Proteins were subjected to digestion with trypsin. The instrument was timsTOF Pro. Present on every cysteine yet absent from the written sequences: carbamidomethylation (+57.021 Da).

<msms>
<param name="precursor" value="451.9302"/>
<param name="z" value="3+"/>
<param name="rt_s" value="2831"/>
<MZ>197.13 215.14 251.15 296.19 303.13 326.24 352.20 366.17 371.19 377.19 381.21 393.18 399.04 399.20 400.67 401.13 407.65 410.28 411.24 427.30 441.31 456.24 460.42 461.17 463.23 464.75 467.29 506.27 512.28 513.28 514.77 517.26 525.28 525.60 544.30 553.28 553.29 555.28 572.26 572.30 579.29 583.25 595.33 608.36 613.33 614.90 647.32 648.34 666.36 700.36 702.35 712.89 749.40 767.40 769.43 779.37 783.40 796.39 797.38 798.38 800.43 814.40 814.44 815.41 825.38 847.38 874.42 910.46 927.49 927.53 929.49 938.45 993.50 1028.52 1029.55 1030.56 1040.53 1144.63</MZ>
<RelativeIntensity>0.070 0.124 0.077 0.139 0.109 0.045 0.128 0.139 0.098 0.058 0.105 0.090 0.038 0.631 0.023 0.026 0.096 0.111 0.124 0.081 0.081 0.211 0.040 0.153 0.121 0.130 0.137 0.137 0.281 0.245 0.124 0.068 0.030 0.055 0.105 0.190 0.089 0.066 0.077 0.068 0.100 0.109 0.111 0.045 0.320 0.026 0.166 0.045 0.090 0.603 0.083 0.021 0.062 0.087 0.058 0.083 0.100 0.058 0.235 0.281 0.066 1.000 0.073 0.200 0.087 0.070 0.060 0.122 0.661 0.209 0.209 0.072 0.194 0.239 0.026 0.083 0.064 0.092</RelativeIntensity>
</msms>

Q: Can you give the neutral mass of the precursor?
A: Computed: 1352.769 Da. Method: (m/z − 1.00728) × 3.

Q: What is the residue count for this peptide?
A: Peptide length = 12 residues.

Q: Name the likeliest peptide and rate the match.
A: VILTLNSTIHDK
Conf.: very high

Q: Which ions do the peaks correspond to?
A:
- int LT-H2O, 197.13
- int LT, 215.14
- int NST, 303.13
- b3, 326.24
- int TIH, 352.20
- y10 3+, 381.21
- y3, 399.20
- b4, 427.30
- y9-NH3 2+, 506.27
- y4, 512.28
- y9 2+, 514.77
- y5-H2O, 595.33
- y5, 613.33
- y6, 700.36
- y7-H2O, 796.39
- y7-NH3, 797.38
- y7, 814.40
- y8-NH3, 910.46
- y8, 927.49
- y9, 1028.52